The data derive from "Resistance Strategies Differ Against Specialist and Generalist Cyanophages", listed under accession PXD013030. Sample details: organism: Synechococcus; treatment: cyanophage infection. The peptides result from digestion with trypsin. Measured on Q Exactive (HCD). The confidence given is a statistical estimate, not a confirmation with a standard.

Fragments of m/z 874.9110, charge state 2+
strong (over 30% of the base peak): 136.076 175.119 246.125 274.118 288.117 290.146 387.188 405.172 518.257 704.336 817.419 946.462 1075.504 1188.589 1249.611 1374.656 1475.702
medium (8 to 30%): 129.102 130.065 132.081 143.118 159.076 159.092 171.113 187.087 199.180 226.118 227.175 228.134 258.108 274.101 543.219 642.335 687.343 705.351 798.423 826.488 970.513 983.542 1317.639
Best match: SWTGEIEELWLDDR 0.99
Chemical formula: C78H113N19O27
Mass error: +1.2 ppm
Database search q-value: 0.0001
Neutral mass: 1747.807 Da
Order not shown by the fragments: S1-W2
Peak assignments: 159.076 -> internal TG, 159.092 -> W immonium, 175.119 -> y1+, 246.125 -> a2+, 274.118 -> b2+, 288.117 -> internal TGE, 290.146 -> y2+, 405.172 -> y3+, 518.257 -> y4+, 543.219 -> b5-H2O+, 704.336 -> y5+, 817.419 -> y6+, 946.462 -> y7+, 1075.504 -> y8+, 1188.589 -> y9+, 1317.639 -> y10+, 1374.656 -> y11+, 1475.702 -> y12+